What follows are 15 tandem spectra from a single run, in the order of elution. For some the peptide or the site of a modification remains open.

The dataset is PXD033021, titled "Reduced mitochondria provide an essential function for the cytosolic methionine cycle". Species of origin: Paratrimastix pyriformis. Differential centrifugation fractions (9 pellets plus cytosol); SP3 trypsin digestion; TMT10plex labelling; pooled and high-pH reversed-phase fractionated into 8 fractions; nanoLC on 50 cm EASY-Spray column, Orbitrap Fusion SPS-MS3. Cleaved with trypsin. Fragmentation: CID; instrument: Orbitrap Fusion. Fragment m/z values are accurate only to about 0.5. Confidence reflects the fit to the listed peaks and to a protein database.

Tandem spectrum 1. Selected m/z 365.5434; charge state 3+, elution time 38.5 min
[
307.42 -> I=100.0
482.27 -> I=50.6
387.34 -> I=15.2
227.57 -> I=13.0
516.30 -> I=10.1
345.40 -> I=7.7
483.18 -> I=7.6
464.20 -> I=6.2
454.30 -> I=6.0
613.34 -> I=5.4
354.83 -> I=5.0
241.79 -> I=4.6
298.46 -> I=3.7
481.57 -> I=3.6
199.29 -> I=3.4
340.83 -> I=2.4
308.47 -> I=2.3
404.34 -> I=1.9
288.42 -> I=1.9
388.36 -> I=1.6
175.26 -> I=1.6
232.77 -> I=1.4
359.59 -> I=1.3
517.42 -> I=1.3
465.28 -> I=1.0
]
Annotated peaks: 345.40 y3, 516.30 b3, 517.42 b3 M+1
Candidate: [+229.1629]-GTQSFGLR (highly likely, 90%)
Formula: C45[13C]4H80N13[15N]O14; Calculated monoisotopic mass: 1093.6083 Da; Backbone bonds with an ion: 2 of 7; Source protein: Ribosomal protein L37 (PAPYR_5387, A0ABQ8UJ75)

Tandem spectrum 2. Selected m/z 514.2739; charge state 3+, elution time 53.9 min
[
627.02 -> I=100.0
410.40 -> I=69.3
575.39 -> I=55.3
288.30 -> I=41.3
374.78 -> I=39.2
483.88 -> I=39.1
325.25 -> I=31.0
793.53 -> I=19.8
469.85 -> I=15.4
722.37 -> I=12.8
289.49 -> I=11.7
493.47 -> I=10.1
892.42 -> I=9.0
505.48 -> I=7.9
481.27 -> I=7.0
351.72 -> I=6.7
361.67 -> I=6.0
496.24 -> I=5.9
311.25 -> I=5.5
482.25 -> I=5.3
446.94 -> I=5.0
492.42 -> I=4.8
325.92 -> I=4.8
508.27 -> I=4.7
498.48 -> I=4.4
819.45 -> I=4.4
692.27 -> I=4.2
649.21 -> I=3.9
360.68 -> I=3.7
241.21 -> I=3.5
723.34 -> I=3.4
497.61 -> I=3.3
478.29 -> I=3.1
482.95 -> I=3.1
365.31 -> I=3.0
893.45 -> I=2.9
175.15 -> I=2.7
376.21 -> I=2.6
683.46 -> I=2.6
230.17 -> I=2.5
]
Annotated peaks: 175.15 y1, 241.21 b2^2, 288.30 y5^2, 325.25 b4^2, 361.67 y6^2, 374.78 b5^2, 410.40 b6^2, 446.94 y8^2, 478.29 y4, 481.27 b2, 483.88 b7^2, 575.39 y5, 649.21 b4, 722.37 y6, 723.34 y6 M+1, 793.53 y7, 819.45 b6, 892.42 y8, 893.45 y8 M+1
Candidate: [+229.1629]-HNPAVAFPSSER (almost certain, 99%)
Formula: C65[13C]4H106N19[15N]O20; Calculated monoisotopic mass: 1539.7997 Da; Backbone bonds with an ion: 7 of 11; Source protein: Uncharacterized protein (PAPYR_5597, A0ABQ8UHE3)

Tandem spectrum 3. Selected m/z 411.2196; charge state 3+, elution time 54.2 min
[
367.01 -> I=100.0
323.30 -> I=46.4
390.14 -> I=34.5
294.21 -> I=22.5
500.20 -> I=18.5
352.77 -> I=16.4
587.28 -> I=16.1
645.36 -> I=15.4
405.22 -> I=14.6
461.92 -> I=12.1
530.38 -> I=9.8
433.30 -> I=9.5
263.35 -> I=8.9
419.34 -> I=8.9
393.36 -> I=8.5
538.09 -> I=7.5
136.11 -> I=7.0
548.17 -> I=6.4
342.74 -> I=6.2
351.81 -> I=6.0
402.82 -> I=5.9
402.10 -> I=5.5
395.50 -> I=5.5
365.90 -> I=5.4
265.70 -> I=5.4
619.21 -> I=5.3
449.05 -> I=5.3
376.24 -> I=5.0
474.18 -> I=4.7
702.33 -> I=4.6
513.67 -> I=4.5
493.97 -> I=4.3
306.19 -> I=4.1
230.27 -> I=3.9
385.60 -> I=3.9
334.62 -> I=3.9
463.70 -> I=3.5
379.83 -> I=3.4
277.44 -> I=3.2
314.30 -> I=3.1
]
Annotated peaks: 136.11 immonium Y, 294.21 b3^2, 306.19 y2, 323.30 y5^2, 351.81 y6^2, 367.01 b1, 405.22 precursor-18^3, 419.34 y3, 433.30 y7^2, 463.70 b6^2, 530.38 b2, 548.17 y4, 587.28 b3, 645.36 y5, 702.33 y6
Candidate: [+229.1629]-HYGPEIMR (almost certain, 99%)
Formula: C52[13C]4H87N14[15N]O14S; Calculated monoisotopic mass: 1230.6382 Da; Backbone bonds with an ion: 6 of 7; Source protein: UPF0160 protein C27H6.8 (PAPYR_5828, A0ABQ8UJ46)

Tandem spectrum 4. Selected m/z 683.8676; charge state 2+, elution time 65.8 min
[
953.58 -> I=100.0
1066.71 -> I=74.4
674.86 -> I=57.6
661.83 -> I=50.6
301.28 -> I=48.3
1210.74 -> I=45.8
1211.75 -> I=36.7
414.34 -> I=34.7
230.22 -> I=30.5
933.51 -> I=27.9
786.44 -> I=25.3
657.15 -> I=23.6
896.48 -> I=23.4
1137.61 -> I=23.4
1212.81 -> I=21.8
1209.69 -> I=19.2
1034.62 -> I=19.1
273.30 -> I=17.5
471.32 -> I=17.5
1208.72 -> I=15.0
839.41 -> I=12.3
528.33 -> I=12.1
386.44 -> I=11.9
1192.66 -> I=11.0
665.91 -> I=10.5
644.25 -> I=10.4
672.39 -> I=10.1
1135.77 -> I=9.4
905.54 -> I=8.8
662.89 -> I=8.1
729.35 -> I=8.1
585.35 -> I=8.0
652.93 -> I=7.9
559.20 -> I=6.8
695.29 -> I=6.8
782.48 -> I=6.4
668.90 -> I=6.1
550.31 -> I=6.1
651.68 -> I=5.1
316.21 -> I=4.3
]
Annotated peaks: 273.30 a1, 301.28 b1, 316.21 y3-17, 386.44 a2, 414.34 b2, 471.32 b3, 528.33 b4, 585.35 b5, 672.39 b6, 674.86 precursor-18^2, 695.29 y7, 729.35 b7, 782.48 y8, 786.44 b8, 839.41 y9, 896.48 y10, 905.54 a9, 933.51 b9, 953.58 y11, 1034.62 b10, 1066.71 y12, 1135.77 b11, 1192.66 b12
Candidate: [+229.1629]-ALGGGSGGFTTGR (almost certain, 99%)
Formula: C55[13C]4H96N17[15N]O19; Calculated monoisotopic mass: 1365.7204 Da; Backbone bonds with an ion: 12 of 12; Source protein: Glycine C-acetyltransferase (PAPYR_2308, A0ABQ8UQ35)

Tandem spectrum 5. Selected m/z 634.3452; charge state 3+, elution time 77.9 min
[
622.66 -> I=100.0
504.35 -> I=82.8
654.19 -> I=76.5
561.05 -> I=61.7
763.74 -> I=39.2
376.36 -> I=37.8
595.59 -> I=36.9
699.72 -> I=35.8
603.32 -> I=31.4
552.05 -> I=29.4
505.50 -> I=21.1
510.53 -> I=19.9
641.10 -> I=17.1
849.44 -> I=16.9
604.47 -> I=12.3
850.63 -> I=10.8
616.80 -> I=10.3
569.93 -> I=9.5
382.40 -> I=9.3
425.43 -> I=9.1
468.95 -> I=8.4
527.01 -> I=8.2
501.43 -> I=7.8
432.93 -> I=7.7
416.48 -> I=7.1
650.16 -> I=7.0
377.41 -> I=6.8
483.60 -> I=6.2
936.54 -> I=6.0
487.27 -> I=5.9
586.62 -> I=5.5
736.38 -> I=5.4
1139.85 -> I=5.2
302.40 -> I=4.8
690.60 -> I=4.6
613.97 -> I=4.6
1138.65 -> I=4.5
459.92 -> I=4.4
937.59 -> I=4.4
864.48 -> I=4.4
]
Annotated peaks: 302.40 y3^2, 376.36 y1, 377.41 y1 M+1, 382.40 y4^2, 425.43 b5^2, 432.93 y5^2, 459.92 b6-18^2, 468.95 b6^2, 483.60 y6^2, 487.27 y2-17, 504.35 y2, 505.50 y2 M+1, 510.53 b7-18^2, 527.01 y7^2, 561.05 b8-18^2, 569.93 b8^2, 603.32 y3, 604.47 y3 M+1, 641.10 b9-18^2, 650.16 b9^2, 699.72 b10^2, 736.38 b4, 763.74 b11^2 or y4, 849.44 b5, 850.63 b5 M+1, 864.48 y5, 936.54 b6, 937.59 b6 M+1, 1138.65 b8
Candidate: [+229.1629]-YQNTLSTTC[+57.0215]VQK[+229.1629] (almost certain, 99%)
Formula: C76[13C]8H139N19[15N]2O26S; Calculated monoisotopic mass: 1900.0130 Da; Backbone bonds with an ion: 8 of 11; Source protein: Tenascin (PAPYR_951, A0ABQ8UT77)

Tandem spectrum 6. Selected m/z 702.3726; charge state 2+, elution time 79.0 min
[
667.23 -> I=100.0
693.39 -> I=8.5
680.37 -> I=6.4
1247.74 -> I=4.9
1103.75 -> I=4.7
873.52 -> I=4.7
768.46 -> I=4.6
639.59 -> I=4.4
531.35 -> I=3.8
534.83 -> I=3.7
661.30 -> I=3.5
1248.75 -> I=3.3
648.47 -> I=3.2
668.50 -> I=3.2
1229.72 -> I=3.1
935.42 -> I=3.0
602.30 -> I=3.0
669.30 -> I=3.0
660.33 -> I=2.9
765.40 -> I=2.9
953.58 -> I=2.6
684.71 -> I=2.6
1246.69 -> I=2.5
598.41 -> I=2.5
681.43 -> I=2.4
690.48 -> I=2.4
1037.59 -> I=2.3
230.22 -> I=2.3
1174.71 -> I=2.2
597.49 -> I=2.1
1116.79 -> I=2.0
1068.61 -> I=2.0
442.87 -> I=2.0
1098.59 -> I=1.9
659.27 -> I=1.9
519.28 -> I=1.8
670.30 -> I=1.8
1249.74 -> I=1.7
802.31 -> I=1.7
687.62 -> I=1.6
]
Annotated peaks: 531.35 b3, 602.30 b4, 639.59 y5, 693.39 precursor-18^2, 765.40 b5, 873.52 y7, 935.42 b7-18, 953.58 b7, 1098.59 b8-18, 1103.75 y9, 1116.79 b8, 1229.72 b9
Candidate: [+229.1629]-ATEAYSTYLR (almost certain, 99%)
Formula: C60[13C]4H99N14[15N]O20; Calculated monoisotopic mass: 1402.7295 Da; Backbone bonds with an ion: 7 of 9; Source protein: Uncharacterized protein (PAPYR_6627, A0ABQ8UEV8)

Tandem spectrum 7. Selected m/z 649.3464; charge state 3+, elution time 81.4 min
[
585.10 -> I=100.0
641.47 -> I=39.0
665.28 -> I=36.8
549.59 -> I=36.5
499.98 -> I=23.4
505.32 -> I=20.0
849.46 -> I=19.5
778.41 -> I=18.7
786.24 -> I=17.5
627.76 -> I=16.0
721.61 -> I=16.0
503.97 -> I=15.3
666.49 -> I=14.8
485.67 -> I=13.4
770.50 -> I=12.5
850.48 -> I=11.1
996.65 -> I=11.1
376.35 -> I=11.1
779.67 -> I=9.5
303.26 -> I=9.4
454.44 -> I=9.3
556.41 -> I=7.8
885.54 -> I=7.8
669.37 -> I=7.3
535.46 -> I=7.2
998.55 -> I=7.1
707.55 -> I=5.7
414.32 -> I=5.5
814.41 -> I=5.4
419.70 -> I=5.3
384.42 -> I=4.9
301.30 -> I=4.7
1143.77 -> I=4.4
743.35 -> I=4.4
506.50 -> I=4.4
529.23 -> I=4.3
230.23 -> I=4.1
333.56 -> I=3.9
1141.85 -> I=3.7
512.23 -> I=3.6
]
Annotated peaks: 303.26 a1, 376.35 y1, 419.70 b6^2, 499.98 b7^2, 505.32 y2, 506.50 y2 M+1, 549.59 b8^2, 585.10 b9^2, 641.47 b10^2, 665.28 y3, 721.61 b11^2, 778.41 y4, 786.24 b12^2, 849.46 y5, 850.48 y5 M+1, 998.55 b7
Candidate: [+229.1629]-TAHLDAC[+57.0215]VALC[+57.0215]EK[+229.1629] (almost certain, 99%)
Formula: C77[13C]8H142N20[15N]2O25S2; Calculated monoisotopic mass: 1945.0167 Da; Backbone bonds with an ion: 7 of 12; Source protein: Hsp70-Hsp90 organizing protein 2 (PAPYR_10873, A0ABQ8U510)

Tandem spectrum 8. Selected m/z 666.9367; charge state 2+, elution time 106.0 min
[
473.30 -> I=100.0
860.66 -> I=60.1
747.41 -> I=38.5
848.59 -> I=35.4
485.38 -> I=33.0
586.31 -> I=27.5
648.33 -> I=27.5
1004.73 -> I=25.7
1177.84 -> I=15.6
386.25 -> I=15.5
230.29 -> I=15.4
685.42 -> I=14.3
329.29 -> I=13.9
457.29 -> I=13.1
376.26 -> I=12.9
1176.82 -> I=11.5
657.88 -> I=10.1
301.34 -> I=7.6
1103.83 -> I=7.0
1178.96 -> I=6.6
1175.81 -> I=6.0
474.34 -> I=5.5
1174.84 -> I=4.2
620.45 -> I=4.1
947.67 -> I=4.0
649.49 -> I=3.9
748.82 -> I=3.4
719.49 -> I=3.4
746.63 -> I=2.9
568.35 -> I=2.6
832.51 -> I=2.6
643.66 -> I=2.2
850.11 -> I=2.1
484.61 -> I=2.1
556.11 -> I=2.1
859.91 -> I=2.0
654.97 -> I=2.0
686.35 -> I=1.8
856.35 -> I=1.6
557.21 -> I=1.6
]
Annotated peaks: 301.34 a1, 329.29 b1, 376.26 y1, 386.25 b2, 457.29 a3, 473.30 y2, 485.38 b3, 568.35 y3-18, 586.31 y3, 620.45 a4, 648.33 b4, 649.49 b4 M+1, 657.88 precursor-18^2, 685.42 y4, 686.35 y4 M+1, 719.49 a5, 747.41 b5, 832.51 a6, 848.59 y5, 860.66 b6, 947.67 y6, 1004.73 y7
Candidate: [+229.1629]-VGVYVLPK[+229.1629] (almost certain, 99%)
Formula: C59[13C]8H111N11[15N]2O14; Calculated monoisotopic mass: 1331.8583 Da; Backbone bonds with an ion: 7 of 7; Source protein: Adenosylhomocysteinase (PAPYR_7721, A0ABQ8UEP3)

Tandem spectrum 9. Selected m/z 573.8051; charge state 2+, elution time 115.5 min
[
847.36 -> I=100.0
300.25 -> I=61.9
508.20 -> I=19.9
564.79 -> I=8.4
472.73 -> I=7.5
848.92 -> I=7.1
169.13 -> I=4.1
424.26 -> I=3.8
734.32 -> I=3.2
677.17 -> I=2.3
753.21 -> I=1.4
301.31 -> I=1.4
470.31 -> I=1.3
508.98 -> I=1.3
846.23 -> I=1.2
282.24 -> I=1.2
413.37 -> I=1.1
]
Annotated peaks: 300.25 y3, 564.79 precursor-18^2, 677.17 b4, 734.32 b5, 847.36 b6
Candidate: [+229.1629]-DTC[+57.0215]AGLPAL (highly likely, 90%)
Formula: C46[13C]4H84N11[15N]O16S; Calculated monoisotopic mass: 1145.5954 Da; Backbone bonds with an ion: 3 of 8; Source protein: Cathepsin B (PAPYR_952, A0ABQ8UT81)

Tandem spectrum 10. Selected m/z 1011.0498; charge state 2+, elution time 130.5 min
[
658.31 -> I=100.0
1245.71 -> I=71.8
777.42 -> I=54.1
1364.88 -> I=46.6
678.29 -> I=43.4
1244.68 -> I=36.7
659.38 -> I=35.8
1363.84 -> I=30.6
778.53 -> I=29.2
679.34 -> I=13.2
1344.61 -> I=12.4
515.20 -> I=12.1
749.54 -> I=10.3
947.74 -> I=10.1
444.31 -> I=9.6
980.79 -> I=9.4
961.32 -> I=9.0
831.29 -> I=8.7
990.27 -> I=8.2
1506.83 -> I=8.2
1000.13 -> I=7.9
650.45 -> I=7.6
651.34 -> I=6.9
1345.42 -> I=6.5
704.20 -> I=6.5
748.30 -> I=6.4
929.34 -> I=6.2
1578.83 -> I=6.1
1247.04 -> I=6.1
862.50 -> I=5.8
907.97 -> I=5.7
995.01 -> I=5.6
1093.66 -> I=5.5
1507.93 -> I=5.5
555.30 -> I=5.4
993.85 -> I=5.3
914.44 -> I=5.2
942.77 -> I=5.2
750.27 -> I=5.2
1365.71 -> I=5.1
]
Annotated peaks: 444.31 b2, 515.20 b3, 650.45 a4, 658.31 y6, 659.38 y6 M+1, 678.29 b4, 679.34 b4 M+1, 749.54 a5, 777.42 b5, 778.53 b5 M+1, 929.34 y9, 1244.68 y12, 1363.84 b11, 1506.83 y14, 1507.93 y14 M+1
Candidate: [+229.1629]-TIAYVPFAGVDPAVESR (highly likely, 90%)
Formula: C90[13C]4H146N21[15N]O27; Calculated monoisotopic mass: 2020.0832 Da; Backbone bonds with an ion: 6 of 16; Source protein: Cell division cycle protein 27 (PAPYR_3745, A0ABQ8ULF0)

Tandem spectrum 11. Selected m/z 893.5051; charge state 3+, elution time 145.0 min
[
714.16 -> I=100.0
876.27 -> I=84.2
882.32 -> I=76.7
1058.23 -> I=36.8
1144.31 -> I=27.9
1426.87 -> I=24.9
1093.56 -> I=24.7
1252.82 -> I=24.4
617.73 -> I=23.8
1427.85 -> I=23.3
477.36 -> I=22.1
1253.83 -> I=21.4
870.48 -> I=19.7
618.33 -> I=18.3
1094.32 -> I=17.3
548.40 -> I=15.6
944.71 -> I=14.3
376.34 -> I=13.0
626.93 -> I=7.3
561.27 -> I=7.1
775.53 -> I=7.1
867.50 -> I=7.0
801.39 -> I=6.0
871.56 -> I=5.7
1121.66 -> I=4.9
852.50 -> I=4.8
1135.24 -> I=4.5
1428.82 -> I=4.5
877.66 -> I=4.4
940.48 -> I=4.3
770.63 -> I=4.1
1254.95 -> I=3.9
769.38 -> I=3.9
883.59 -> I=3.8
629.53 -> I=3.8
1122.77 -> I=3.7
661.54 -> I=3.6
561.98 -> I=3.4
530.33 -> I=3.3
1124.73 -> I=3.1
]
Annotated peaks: 530.33 y5, 629.53 y6, 714.16 y13^2, 769.38 b5, 770.63 y14^2, 852.50 b6-18, 870.48 b6, 871.56 b6 M+1, 940.48 y9, 1121.66 b9-18, 1122.77 b9-18 M+1, 1252.82 b10 or b22^2, 1426.87 y13, 1427.85 y13 M+1
Candidate: [+229.1629]-LPETVTPATLPPEYPTIVGLGQR (highly likely, 90%)
Formula: C120[13C]4H201N28[15N]O36; Calculated monoisotopic mass: 2677.4894 Da; Backbone bonds with an ion: 7 of 22; Source protein: Ubiquitin-like domain-containing protein (PAPYR_9788, A0ABQ8U7K2)

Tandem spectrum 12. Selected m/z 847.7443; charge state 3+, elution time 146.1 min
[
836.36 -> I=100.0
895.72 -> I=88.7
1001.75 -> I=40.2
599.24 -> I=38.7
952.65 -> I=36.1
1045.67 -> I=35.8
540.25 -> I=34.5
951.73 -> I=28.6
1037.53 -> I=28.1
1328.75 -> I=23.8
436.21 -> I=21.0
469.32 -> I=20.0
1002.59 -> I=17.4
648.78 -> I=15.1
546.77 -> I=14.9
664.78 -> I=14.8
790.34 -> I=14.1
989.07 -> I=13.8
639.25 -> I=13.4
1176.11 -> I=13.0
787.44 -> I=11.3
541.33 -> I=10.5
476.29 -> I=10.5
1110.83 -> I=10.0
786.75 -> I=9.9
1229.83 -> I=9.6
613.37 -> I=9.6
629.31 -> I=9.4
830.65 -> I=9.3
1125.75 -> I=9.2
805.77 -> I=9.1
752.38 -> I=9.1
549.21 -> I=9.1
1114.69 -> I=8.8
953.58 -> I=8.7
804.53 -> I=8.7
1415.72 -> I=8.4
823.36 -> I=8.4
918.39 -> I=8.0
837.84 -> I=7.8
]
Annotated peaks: 469.32 y3, 476.29 y8^2, 540.25 y4, 541.33 y4 M+1, 639.25 y5, 752.38 y6, 823.36 y7, 895.72 b14^2, 951.73 y8, 1001.75 b16^2, 1110.83 b18^2
Candidate: [+229.1629]-ASFYNAC[+57.0215]TMESVQALVAFM[+15.9949]R (highly likely, 90%)
Formula: C108[13C]4H174N27[15N]O33S3; Calculated monoisotopic mass: 2540.2065 Da; Backbone bonds with an ion: 7 of 19; Source protein: Phosphoserine aminotransferase (PAPYR_1542, A0ABQ8URU9)

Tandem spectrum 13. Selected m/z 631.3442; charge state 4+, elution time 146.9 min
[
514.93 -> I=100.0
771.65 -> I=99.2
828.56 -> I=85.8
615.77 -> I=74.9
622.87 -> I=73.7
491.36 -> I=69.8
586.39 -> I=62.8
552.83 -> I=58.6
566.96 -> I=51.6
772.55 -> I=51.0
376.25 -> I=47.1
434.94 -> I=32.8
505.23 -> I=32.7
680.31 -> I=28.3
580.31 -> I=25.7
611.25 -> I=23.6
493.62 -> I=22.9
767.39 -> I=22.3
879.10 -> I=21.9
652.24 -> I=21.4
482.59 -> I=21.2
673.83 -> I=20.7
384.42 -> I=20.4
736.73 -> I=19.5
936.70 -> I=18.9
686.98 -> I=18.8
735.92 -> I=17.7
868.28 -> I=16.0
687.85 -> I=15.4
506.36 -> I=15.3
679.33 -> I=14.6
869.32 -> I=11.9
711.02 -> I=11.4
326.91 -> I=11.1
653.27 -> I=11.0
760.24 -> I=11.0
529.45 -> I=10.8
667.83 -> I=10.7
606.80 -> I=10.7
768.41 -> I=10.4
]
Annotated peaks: 326.91 y3^2, 376.25 y1, 384.42 y4^2, 434.94 y5^2, 491.36 y6^2, 505.23 y2, 566.96 b7^2, 615.77 b8^2, 652.24 y3, 653.27 y3 M+1, 679.33 b9^2, 686.98 y10-18^2, 735.92 b10^2, 767.39 y4, 768.41 y4 M+1, 771.65 b11^2, 868.28 y5
Candidate: [+229.1629]-FHLPNFFPQLALTDM[+15.9949]EK[+229.1629] (almost certain, 99%)
Formula: C113[13C]8H182N24[15N]2O30S; Calculated monoisotopic mass: 2521.3445 Da; Backbone bonds with an ion: 10 of 16; Source protein: Nucleolar protein 56 (PAPYR_10545, A0ABQ8UBD6)

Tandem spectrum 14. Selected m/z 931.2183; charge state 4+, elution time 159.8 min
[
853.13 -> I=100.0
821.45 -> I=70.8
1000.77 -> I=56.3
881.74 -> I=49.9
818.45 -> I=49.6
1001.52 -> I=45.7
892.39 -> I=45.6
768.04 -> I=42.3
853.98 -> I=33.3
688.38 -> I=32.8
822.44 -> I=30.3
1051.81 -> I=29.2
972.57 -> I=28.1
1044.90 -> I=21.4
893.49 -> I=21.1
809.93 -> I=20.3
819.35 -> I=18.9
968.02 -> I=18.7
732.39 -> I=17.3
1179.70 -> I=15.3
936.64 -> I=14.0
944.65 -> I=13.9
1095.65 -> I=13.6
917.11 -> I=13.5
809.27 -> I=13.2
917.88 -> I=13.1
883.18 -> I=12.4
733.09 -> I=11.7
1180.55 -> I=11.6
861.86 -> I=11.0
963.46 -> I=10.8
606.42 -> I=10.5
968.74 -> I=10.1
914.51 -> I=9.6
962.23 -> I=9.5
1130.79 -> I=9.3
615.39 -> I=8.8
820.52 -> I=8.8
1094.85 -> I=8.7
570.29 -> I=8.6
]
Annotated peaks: 768.04 b13^2, 821.45 y7, 822.44 y7 M+1, 892.39 y8, 893.49 y8 M+1, 914.51 a7, 917.11 b17-18^2, 936.64 y17^2, 963.46 y9, 1000.77 y19^2, 1094.85 y21^2, 1179.70 y11, 1180.55 y11 M+1
Candidate: [+229.1629]-DLAGNELADTYAATSGAPSTIFFDTAAPSVVYTR (about even, 60%)

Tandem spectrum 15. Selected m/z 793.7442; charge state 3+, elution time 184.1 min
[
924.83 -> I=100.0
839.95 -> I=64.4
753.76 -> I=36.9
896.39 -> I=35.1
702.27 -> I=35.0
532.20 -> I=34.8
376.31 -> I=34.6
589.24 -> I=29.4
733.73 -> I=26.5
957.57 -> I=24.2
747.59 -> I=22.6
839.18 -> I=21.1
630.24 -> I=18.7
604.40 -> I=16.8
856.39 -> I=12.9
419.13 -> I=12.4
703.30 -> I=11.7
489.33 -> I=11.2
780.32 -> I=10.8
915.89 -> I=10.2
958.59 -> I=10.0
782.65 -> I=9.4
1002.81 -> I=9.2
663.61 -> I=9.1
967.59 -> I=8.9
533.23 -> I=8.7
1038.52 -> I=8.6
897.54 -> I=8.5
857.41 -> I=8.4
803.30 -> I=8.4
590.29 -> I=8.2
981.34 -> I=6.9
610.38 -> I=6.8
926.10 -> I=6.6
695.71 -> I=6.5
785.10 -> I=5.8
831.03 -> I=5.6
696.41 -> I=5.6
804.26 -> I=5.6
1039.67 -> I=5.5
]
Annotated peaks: 376.31 y1, 419.13 b3, 489.33 y2, 532.20 b4, 533.23 b4 M+1, 589.24 b5, 590.29 b5 M+1, 604.40 y3, 695.71 y11^2, 702.27 b6, 703.30 b6 M+1, 753.76 y12^2, 803.30 b7, 804.26 b7 M+1, 839.95 y14^2, 856.39 b8-18, 896.39 y5, 897.54 y5 M+1, 924.83 y16^2, 967.59 y6, 981.34 y17^2, 1002.81 b19^2, 1038.52 y7, 1039.67 y7 M+1
Candidate: [+42.0106]-MMNLGITADPAALAAYEDLK[+229.1629] (almost certain, 99%)
Formula: C102[13C]4H172N23[15N]O33S2; Calculated monoisotopic mass: 2378.2065 Da; Backbone bonds with an ion: 13 of 19; Source protein: Cofilin (PAPYR_2165, A0ABQ8UTA7)